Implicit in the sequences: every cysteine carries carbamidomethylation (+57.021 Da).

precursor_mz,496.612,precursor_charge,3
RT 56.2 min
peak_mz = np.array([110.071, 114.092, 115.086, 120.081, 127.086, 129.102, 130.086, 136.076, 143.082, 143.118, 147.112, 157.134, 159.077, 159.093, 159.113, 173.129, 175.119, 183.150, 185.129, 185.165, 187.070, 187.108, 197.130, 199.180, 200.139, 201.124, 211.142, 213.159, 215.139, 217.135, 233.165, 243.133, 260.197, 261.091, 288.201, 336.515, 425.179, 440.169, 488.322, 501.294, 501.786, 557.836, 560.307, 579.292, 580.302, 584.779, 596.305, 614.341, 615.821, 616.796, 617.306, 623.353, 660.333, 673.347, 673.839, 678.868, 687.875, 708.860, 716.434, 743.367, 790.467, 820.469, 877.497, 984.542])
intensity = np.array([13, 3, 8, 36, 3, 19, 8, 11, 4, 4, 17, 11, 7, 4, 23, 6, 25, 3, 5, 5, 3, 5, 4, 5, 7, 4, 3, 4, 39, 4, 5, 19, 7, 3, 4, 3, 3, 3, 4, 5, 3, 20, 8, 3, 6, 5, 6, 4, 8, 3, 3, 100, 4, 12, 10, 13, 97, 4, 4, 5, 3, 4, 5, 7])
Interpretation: IEMLEREVSLLR (prob. 0.99)
Matched intensity: 55% | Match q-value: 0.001 | Organism: Mus musculus | Measured neutral mass: 1486.814 Da
Ions assigned:
159.11,int. VS-CO
173.13,int. SL-CO
175.12,y1
187.11,int. VS
201.12,int. SL
215.14,a2
243.13,b2
261.09,int. EM
288.20,y2
488.32,y4
501.29,y8(2+)
557.84,y9(2+)
614.34,y10-H2O(2+)
623.35,y10(2+)
678.87,y11-H2O(2+)
687.88,y11(2+)
716.43,y6
984.54,y8-NH3

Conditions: Species in the dataset: Homo sapiens and Mus musculus. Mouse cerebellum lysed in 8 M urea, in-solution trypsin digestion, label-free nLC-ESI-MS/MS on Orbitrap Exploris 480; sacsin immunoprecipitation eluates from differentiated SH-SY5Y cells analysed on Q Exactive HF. Experimental condition: strain: C57BL/6; material: cerebellum; genotype: Sacs knockout; extract: whole tissue lysate (8 M urea); method: Orbitrap Exploris 480. The proteins had been digested by trypsin. For these spectra the fragmentation method was HCD.